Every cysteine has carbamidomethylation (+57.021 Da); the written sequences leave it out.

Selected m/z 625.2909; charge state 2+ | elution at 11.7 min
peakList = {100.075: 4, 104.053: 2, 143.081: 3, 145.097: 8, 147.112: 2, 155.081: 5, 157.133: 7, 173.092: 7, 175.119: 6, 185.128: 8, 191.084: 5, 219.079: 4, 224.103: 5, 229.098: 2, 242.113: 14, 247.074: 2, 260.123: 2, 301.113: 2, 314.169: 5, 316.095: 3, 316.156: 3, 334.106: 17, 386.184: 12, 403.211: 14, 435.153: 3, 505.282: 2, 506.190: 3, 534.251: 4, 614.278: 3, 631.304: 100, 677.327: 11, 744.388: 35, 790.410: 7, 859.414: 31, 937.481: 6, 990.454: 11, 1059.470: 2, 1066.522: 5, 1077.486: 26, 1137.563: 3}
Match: ATSMDLPMPMR
Confidence in the match: 99%
Chemical formula: C51H88N14O16S3
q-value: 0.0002
Precursor neutral mass: 1248.567 Da
Stretches of unproven order: A1-T2, P9-M10
Annotation: 631.304 -> y5 | 744.388 -> y6 | 859.414 -> y7 | 1077.486 -> y9 | 334.106 -> int. SMD | 242.113 -> b3-H2O | 403.211 -> y3 | 386.184 -> y3-NH3 | 990.454 -> y8 | 145.097 -> a2 | 173.092 -> b2 | 175.119 -> y1 | 191.084 -> int. SM-CO | 155.081 -> b2-H2O | 534.251 -> y4 | 219.079 -> int. SM | 614.278 -> y5-NH3 | 435.153 -> int. TSMD | 316.095 -> int. SMD-H2O | 316.156 -> y5 2+ | 506.190 -> b5 | 247.074 -> int. MD | 260.123 -> b3 | 104.053 -> immonium M | 1059.470 -> y9-H2O | 229.098 -> int. PM
Apparently also in the isolation window: LAEFLGDQMVK [z=2] - 147.112 -> y1 | 185.128 -> b2 | 314.169 -> b3 | 505.282 -> y4 | 677.327 -> y6 | 790.410 -> y7 | 937.481 -> y8 | 1066.522 -> y9 | 1137.563 -> y10

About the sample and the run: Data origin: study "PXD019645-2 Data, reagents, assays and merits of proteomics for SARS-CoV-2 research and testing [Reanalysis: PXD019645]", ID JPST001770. Peptides were generated by digestion with trypsin. Acquisition was done on Orbitrap Fusion Lumos.